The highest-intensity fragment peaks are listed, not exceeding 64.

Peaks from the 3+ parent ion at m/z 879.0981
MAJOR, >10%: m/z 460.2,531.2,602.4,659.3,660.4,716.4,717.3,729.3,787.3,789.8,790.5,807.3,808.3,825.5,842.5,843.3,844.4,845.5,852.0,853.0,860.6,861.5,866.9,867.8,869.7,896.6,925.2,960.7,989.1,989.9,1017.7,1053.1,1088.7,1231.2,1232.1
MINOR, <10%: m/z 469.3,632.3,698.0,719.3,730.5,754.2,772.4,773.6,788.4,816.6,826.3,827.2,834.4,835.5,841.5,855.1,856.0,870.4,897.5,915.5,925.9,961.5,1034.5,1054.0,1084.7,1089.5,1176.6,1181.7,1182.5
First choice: ALAAAAYSDAEAAW(+31.99)LAAAAGAGGAADAVR (fairly high, 85%)
Precursor error: +1.9 ppm
Cleavages seen: 18 of 28
From protein: Uncharacterized protein (CHLRE_03g148300v5, A0A2K3DVI2)
Matched peaks: b18^2+ at 860.6, y8 at 716.4, y7 at 659.3, b21^2+ at 960.7, b20^2+ at 925.2, b24^2+ at 1053.1, b22^2+ at 989.1, b25^2+ at 1088.7, b19^2+ at 896.6, b28^2+ at 1231.2, b17^2+ at 825.5, b16^2+ at 789.8, y5 at 531.2, b23^2+ at 1017.7, y8 13C at 717.3, b18-H2O^2+ at 852.0, y9 at 787.3, y4 at 460.2, y6 at 602.4, y7 13C at 660.4, b27^2+ or y26-H2O^2+ at 1181.7, b7 at 632.3, y11 at 915.5, b14^2+ at 698.0, b8 at 719.3, b13 at 1176.6, b11 at 1034.5, b6 at 469.3, b9 at 834.4

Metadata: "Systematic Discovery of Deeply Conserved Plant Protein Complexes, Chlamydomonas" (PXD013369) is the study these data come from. Biological source: Chlamydomonas reinhardtii. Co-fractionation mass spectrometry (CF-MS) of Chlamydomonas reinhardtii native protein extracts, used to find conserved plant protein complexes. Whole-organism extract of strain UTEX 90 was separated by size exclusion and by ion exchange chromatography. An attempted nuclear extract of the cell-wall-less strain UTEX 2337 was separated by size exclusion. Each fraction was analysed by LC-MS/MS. For digestion, trypsin was used. Fragment m/z values are accurate only to about 0.5.